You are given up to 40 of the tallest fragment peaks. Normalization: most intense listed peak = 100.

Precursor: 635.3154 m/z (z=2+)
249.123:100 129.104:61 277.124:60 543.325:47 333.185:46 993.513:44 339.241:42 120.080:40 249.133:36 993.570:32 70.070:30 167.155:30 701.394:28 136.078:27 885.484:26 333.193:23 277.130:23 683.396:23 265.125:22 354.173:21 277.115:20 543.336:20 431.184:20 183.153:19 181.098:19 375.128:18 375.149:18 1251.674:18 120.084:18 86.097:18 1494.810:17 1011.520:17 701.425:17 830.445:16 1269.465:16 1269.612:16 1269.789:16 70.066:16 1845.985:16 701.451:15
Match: FEYEGTPLKW
How sure: high, 99%
Close rivals: nothing close
Modified residues: none
Molecular formula: C62H84N12O17
Theoretical neutral mass: 1268.6077 Da
Error: +6.7 ppm
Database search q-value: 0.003
Protein match: Autophagy protein 5 (ATG5, Q9H1Y0)
Stretches of unproven order: F1-E2, G5-T6, P7-L8, K9-W10
Ions assigned: 70.066 = P immonium, 86.097 = L/I immonium, 120.080 = F immonium, 136.078 = Y immonium, 249.123 = a2, 277.115 = b2, 333.193 = y2, 339.241 = int. PLK, 543.325 = y4, 683.396 = y6-H2O, 701.394 = y6, 830.445 = y7, 993.513 = y8, 1269.612 = precursor

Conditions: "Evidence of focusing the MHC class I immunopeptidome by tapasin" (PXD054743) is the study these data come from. Species of origin: Homo sapiens. Sample conditions: strain: LCL 721.220; material: B-lymphoblast cell line; genotype: HLA-B*44:02 with tapasin; extract: MHC class I immunoaffinity purified peptides, acid eluted; fraction: 5. No enzymatic digestion preceded the measurement of these peptides. The data come from TripleTOF 5600.